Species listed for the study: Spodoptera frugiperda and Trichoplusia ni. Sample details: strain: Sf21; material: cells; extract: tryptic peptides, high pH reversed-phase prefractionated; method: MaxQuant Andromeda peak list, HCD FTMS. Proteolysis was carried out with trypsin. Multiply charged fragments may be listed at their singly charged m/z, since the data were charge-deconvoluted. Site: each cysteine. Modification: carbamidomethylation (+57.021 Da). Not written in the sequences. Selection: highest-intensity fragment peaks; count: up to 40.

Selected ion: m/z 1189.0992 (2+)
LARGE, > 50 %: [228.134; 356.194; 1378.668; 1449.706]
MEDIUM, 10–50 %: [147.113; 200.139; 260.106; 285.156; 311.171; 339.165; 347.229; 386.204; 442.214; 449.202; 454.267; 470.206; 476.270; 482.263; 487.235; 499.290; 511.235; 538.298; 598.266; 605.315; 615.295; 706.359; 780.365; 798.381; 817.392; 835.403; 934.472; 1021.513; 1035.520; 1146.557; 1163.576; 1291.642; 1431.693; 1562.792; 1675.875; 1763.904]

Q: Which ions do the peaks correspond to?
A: y13 1449.706, y12 1378.668, b4 356.194, b2 228.134, y14 1562.792, y7 835.403, b3 285.156, y6 706.359, a2 200.139, int. MQ 260.106, y9 1035.520, y8 934.472, y3 347.229, y10 1163.576, y4 476.270, y15 1675.875, b8-NH3 798.381, y5 605.315, y13-H2O 1431.693, y11 1291.642, b5 487.235, b6-NH3 598.266, b6 615.295, y10-NH3 1146.557, b5-NH3 470.206, b4-NH3 339.165, y1 147.113, y7-H2O 817.392

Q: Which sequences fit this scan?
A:
  NIGAMQSLIASQQTVETEESLK (confidence 0.99)

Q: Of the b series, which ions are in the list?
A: b2, b3, b4, b5 and b6.

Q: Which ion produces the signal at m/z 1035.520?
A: m/z: 1035.520 | Ion: y9 | Description: the last 9 residues (TVETEESLK), charge 1+

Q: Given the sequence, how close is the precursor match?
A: The calculated m/z comes out at 1189.0994, for an error of -0.2 ppm.